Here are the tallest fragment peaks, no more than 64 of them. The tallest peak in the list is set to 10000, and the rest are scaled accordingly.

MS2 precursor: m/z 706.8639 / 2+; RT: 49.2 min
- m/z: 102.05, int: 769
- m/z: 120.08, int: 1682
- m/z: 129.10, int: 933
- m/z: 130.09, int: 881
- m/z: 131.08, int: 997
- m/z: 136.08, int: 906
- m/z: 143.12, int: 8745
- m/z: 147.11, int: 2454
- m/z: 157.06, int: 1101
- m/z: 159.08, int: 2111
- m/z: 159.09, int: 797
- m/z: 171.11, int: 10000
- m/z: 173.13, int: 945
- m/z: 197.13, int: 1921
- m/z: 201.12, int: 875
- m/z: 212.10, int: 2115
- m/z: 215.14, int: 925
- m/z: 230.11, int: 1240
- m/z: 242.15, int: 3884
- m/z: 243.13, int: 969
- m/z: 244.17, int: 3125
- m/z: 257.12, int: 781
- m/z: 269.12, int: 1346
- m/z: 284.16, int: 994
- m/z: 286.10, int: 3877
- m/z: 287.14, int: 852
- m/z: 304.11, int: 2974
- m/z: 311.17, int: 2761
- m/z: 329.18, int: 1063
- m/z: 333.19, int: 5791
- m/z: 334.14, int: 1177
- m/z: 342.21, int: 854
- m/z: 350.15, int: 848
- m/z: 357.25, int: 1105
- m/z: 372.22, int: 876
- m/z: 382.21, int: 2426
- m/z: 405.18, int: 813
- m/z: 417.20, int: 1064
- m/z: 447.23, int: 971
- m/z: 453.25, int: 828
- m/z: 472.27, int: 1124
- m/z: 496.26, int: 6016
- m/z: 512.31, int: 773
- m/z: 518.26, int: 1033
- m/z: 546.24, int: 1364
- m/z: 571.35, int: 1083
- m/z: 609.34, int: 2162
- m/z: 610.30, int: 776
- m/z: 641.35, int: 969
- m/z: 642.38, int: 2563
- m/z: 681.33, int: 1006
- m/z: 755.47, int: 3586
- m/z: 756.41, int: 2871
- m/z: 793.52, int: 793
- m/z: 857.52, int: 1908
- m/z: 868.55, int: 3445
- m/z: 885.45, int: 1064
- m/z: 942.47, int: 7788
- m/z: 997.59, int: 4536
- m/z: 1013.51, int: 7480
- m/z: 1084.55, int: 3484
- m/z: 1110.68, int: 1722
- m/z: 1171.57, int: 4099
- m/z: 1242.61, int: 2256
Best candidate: GLASAAGEFLYWK - confident, 99%
PTMs: none
Error: -0.3 ppm
Precursor neutral mass: 1411.713 Da
Residues the ladder does not order: G1-L2
Identified fragments: y1+ at 147.11, y2+ at 333.19, y3+ at 496.26, y4+ at 609.34, y5+ at 756.41, y6+ at 885.45, y7+ at 942.47, y8+ at 1013.51, y9+ at 1084.55, y10+ at 1171.57, y11+ at 1242.61, b2+ at 171.11, b3+ at 242.15, b4+ at 329.18, y1-H2O+ at 129.10, y1-NH3+ at 130.09, b4-H2O+ at 311.17, b5-H2O+ at 382.21, b6-H2O+ at 453.25, a2+ at 143.12, internal AS-CO at 131.08, internal AS at 159.08, internal ASA-H2O at 212.10, internal ASA at 230.11, internal SAAG at 287.14, internal GEF at 334.14, internal YW at 350.15, internal AGEF at 405.18, internal GEFL at 447.23, imm(E) at 102.05, imm(F) at 120.08, imm(Y) at 136.08, imm(W) at 159.09

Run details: Recorded for this sample: run type: standard. Fragmentation technique: HCD. The sample consists of synthetic peptides.